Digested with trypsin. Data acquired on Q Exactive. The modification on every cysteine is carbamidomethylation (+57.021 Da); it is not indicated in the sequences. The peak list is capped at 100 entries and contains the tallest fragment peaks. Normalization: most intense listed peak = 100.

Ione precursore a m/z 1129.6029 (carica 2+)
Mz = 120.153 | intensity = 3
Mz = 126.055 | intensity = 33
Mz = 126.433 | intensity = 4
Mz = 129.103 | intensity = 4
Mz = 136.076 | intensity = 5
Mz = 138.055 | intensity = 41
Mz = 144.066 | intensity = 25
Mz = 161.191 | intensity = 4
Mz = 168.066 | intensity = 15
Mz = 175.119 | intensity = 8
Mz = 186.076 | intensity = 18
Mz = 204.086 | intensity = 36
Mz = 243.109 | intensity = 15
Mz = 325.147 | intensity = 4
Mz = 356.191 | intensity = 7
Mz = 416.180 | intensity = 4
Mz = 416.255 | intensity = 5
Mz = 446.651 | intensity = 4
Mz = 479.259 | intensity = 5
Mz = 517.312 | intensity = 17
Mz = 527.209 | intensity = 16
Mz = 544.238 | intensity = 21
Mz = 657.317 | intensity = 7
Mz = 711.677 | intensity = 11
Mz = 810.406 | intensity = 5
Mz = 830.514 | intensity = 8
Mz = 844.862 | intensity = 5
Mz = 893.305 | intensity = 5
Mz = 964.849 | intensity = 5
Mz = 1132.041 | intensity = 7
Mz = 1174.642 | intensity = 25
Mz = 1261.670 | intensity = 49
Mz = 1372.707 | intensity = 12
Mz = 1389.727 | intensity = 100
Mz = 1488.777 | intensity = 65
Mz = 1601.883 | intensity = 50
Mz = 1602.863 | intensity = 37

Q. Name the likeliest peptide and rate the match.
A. SDVNQILVQSSQESLITGALR
Conf.: 99%

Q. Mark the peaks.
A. 175.119 [y1], 416.255 [y4], 517.312 [y5], 830.514 [y8], 1174.642 [y11], 1261.670 [y12], 1389.727 [y13], 1488.777 [y14], 1601.883 [y15], 416.180 [b4], 544.238 [b5], 657.317 [b6], 1372.707 [y13-17], 527.209 [b5-17], 243.109 [int NQ], 356.191 [int NQI]

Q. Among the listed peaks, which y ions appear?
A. y1, y4, y5, y8, y11, y12, y13, y14 and y15.

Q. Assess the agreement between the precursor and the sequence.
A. Using the theoretical m/z of 1129.6030, one obtains an error of -0.1 ppm.

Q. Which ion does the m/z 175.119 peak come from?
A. For m/z 175.119, the assignment is y1: the last residue (R), charge 1+.

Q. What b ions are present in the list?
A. b4, b5 and b6.